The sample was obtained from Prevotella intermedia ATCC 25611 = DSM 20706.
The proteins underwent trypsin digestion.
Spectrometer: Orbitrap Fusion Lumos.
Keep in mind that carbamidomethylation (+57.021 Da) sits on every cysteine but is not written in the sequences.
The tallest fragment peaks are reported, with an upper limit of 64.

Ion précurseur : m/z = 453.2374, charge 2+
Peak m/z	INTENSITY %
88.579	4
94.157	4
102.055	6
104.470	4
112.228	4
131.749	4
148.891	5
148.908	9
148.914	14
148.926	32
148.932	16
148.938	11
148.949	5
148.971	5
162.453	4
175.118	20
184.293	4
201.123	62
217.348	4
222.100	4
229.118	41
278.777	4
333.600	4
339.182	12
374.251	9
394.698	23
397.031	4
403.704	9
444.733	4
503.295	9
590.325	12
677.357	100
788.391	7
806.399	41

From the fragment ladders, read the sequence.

The uncharged mass of the precursor at m/z 453.2374 (2+) is 904.460 Da.

y series, C-terminal end first, starting from the mass of water plus a proton (19.018):
y1 175.118: +156.100 = R
y3 374.251: +199.133 = a gap that could be A + K
y4 503.295: +129.044 = E
y5 590.325: +87.030 = S
y6 677.357: +87.032 = S
y7 806.399: +129.042 = E
From the last y ion to the whole peptide (MH+): 99.07 = V

That gives VESSE<gap 199.133>R; these steps do not settle the rest.

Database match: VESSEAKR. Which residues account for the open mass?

199.133 Da is AK, whose residues add up to 199.132.
The peptide's calculated mass is 904.461 Da.

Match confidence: 99%
Peak annotations:
102.055,immonium E
175.118,y_1
201.123,a_2
229.118,b_2
339.182,y_6²⁺
374.251,y_3
394.698,y_7-H2O²⁺
403.704,y_7²⁺
503.295,y_4
590.325,y_5
677.357,y_6
788.391,y_7-H2O
806.399,y_7